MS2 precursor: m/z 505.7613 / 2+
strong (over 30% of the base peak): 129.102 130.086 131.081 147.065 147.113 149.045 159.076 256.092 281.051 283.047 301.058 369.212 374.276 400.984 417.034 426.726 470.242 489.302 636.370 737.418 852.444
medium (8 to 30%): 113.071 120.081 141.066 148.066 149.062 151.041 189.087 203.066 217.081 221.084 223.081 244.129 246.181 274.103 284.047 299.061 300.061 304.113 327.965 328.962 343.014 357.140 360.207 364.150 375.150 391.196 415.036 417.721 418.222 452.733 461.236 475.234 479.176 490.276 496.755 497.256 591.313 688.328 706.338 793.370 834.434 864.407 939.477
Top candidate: ASDTFDKVK
Confidence: 99%
Mods: none | Molecular formula: C44H71N11O16 | Theoretical neutral mass: 1009.5080 Da | Intensity explained: 65% | Protein: Periplasmic chaperone Spy (spy, P77754) | Residues: 92-100 | Protein's organism: Escherichia coli | Observed mass: 1009.508 Da | Order not shown by the fragments: none
Fragment assignments:
imm. F	120.081
y(1)-H2O	129.102
y(1)-NH3	130.086
a(2)	131.081
b(2)-H2O	141.066
y(1)	147.113
b(2)	159.076
DT-CO internal	189.087
SD internal	203.066
DT internal	217.081
DK internal	244.129
y(2)	246.181
b(3)-H2O	256.092
b(3)	274.103
SDT internal	304.113
b(4)-H2O	357.140
y(6)-H2O++	360.207
DTF internal	364.150
y(6)++	369.212
y(3)	374.276
b(4)	375.150
FDK internal	391.196
y(7)-H2O++	417.721
y(7)-H2O++ iso1	418.222
y(7)++	426.726
y(8)-H2O++	461.236
y(8)++	470.242
DTFD internal	479.176
y(4)	489.302
precursor-H2O++	496.755
precursor-H2O++ iso1	497.256
y(5)	636.370
y(6)	737.418
y(7)-H2O	834.434
y(7)	852.444
b(8)	864.407
y(8)	939.477

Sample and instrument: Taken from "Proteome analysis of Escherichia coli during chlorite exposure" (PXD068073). Sample species: Escherichia coli. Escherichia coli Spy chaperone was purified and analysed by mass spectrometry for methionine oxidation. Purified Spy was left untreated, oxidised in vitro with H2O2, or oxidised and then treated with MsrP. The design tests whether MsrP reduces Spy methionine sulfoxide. The peptides result from digestion with trypsin. Tandem mass spectra were obtained on Orbitrap Astral.